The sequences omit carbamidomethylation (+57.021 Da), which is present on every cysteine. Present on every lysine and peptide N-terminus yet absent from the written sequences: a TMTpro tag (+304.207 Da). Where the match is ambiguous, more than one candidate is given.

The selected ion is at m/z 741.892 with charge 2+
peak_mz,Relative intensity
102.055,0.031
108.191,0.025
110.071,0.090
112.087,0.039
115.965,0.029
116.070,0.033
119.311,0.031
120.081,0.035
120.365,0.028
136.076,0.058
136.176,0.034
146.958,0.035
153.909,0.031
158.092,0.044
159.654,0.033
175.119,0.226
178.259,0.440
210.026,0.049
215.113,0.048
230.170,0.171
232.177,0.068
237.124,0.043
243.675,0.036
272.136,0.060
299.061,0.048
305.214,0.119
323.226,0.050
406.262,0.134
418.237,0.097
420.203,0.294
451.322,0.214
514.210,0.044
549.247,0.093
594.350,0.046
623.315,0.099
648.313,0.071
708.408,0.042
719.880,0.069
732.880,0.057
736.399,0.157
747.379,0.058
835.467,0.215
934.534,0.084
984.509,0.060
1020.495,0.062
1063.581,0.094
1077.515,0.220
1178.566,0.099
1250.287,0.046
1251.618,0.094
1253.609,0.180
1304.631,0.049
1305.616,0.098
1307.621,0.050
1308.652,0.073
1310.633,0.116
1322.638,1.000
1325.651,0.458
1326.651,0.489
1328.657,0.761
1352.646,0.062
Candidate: TGCLVVEMGGR
Confidence: very strong
Mods: only the fixed ones | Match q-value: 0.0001 | Protein: Large ribosomal subunit protein uL16m (Mrpl16, Q99N93) | Measured neutral mass: 1481.769 Da
Fragment annotation: 102.055 is imm. E; 112.087 is imm. R-NH3; 158.092 is y_1-NH3; 175.119 is y_1; 215.113 is y_2-NH3; 272.136 is y_3-NH3; 305.214 is cleaved tag; 406.262 is b_1; 420.203 is y_4; 549.247 is y_5; 623.315 is b_3; 648.313 is y_6; 708.408 is a_4; 732.880 is precursor-H2O 2+; 736.399 is b_4; 747.379 is y_7; 835.467 is b_5; 934.534 is b_6; 1020.495 is y_9; 1063.581 is b_7; 1077.515 is y_10; 1308.652 is b_10

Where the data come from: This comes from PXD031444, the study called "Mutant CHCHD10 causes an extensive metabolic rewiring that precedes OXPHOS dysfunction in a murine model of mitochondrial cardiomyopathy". Organism of origin: Mus musculus. The sample: material: heart. Digest: trypsin. The fragmentation method was HCD, and the measurements were made on Orbitrap Fusion Lumos.